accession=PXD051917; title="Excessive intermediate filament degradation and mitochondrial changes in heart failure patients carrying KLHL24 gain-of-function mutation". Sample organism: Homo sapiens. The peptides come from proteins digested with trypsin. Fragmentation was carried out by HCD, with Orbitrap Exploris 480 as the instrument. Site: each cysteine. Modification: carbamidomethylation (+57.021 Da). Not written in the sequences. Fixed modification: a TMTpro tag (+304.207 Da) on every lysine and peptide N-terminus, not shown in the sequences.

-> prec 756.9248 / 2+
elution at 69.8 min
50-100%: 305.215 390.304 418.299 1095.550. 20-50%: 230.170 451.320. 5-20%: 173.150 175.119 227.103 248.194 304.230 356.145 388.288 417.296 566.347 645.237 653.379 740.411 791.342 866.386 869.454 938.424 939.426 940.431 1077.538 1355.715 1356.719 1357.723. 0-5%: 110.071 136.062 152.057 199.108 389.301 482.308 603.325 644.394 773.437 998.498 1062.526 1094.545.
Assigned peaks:
m/z 451.320: y1+
m/z 566.347: y2+
m/z 653.379: y3+
m/z 740.411: y4+
m/z 869.454: y5+
m/z 998.498: y6+
m/z 1095.550: y7+
m/z 418.299: b1+
m/z 644.394: b3+
m/z 773.437: b4+
m/z 1062.526: b7+
m/z 1077.538: y7-H2O+
m/z 390.304: a1+
m/z 199.108: int PE-CO
m/z 227.103: int PE
m/z 356.145: int PEE
m/z 645.237: int PEESSD
m/z 305.215: intact tag
Peptide matches: {"IPEESSDK": "99%"}
PTMs: only the fixed ones
Formula: C53[13C]14H111N11[15N]4O23
Theoretical neutral mass: 1511.8328 Da
Source protein: Muscular LMNA-interacting protein (MLIP, Q5VWP3)
Position in protein: 70-77
Measured neutral mass: 1511.835 Da
Residues whose order the peaks leave open: none